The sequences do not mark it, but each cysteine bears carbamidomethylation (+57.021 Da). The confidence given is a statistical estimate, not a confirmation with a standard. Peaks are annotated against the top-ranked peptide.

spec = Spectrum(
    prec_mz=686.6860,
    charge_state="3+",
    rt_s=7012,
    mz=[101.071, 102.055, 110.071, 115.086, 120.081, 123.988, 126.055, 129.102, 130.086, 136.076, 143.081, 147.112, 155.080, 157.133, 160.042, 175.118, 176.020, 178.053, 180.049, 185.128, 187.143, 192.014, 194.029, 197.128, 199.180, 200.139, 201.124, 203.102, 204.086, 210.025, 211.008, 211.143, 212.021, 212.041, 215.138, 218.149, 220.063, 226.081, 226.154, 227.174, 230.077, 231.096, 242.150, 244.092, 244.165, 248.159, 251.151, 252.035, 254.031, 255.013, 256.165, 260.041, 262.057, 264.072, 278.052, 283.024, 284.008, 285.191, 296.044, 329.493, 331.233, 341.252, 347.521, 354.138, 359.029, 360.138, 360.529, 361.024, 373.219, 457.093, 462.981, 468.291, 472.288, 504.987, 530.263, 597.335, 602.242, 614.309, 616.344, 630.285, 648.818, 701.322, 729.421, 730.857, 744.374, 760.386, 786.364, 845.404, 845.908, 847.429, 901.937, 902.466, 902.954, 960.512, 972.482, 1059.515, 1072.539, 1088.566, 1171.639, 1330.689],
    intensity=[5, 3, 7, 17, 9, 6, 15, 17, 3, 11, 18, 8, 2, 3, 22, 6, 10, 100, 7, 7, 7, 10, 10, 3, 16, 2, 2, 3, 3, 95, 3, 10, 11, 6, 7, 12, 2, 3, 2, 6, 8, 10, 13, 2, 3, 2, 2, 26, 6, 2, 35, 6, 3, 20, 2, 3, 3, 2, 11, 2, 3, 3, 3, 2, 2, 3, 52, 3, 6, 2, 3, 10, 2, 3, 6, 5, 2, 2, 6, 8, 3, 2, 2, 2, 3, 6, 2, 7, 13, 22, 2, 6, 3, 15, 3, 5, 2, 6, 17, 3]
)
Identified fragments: {"256.165": "b3+", "847.429": "y7+", "143.081": "b2+", "129.102": "y1-H2O+", "115.086": "a2+", "960.512": "y8+", "845.908": "y14++ isotope", "218.149": "y2+", "136.076": "imm Y", "468.291": "y4+", "147.112": "y1+", "845.404": "y14++", "110.071": "imm H", "1088.566": "y9+", "101.071": "imm Q", "597.335": "y5+", "331.233": "y3+", "102.055": "imm E", "130.086": "y1-NH3+", "360.138": "TEE internal", "200.139": "y2-H2O+", "786.364": "y13-NH3++", "201.124": "y2-NH3+"}
Best match: AALITEENQQLSYEHIAK
Confidence in the match: confident
Modified residues: none | Calculated monoisotopic mass: 2057.0429 Da | Error: -3.3 ppm | Backbone bonds with an ion: 11 of 17 | Precursor neutral mass: 2057.036 Da | Residues whose order the peaks leave open: T5-Q9, S12-Y13

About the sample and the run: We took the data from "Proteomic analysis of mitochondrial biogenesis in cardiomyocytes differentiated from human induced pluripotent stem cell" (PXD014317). Species in the dataset: Homo sapiens and Mus musculus. Proteolysis was carried out with trypsin. The data come from Q Exactive.